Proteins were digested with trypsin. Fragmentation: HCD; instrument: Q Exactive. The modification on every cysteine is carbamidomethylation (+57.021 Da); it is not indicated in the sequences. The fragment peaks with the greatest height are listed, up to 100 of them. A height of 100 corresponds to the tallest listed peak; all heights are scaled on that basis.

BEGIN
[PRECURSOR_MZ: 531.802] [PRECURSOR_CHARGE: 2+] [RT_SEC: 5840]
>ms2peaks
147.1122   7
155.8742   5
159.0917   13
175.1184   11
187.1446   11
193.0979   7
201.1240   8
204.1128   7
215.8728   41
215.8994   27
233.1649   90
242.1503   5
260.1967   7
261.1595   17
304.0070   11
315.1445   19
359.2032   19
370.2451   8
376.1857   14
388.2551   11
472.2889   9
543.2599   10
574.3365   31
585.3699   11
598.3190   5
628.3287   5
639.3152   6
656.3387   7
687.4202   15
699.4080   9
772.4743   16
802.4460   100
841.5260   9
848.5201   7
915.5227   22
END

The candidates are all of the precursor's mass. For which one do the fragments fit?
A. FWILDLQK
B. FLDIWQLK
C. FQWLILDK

FLDIWQLK, option B.

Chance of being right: 99%
Fragment annotation: [(147.1122, "y(1)"), (159.0917, "immonium W"), (233.1649, "a(2)"), (242.1503, "internal-QL"), (260.1967, "y(2)"), (261.1595, "b(2)"), (315.1445, "internal-WQ"), (370.2451, "y(3)-H2O"), (376.1857, "b(3)"), (388.2551, "y(3)"), (574.3365, "y(4)"), (687.4202, "y(5)"), (802.4460, "y(6)"), (915.5227, "y(7)")]